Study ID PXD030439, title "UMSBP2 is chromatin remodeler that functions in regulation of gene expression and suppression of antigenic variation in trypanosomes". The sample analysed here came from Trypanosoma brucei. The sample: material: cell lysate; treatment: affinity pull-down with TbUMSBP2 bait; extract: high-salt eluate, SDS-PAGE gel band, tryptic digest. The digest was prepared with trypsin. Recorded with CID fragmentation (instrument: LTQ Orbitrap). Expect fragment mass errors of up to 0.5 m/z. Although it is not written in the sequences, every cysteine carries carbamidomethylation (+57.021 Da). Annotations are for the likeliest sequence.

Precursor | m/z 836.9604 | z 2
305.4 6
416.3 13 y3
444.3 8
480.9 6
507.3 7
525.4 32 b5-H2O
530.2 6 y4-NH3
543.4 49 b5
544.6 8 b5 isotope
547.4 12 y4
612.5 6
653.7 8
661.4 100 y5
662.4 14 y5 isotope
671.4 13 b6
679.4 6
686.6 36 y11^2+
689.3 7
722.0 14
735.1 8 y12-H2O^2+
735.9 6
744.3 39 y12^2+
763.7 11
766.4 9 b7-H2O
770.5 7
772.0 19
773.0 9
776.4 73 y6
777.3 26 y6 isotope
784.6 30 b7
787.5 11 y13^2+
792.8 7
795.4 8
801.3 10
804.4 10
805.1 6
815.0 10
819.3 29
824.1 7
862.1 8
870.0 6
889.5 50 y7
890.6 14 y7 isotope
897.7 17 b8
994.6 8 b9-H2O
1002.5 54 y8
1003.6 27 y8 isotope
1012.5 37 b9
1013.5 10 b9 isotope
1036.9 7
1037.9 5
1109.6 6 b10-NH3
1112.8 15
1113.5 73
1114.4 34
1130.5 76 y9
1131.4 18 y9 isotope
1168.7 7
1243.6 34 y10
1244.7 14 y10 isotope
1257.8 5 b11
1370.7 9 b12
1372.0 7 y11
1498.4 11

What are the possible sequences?
VSDKIQLLDNMLQR
Assignment confidence: 99%

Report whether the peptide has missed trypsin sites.
Yes: after K4 (1 in all).

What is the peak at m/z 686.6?
The ion observed at m/z 686.6 is y11^2+. It represents the last 11 residues (KIQLLDNMLQR), charge 2+.

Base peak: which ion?
The m/z 661.4 peak is y5, meaning the last 5 residues (NMLQR), charge 1+.

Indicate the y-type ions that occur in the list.
y3, y4, y5, y6, y7, y8, y9, y10, y11, y12 and y13.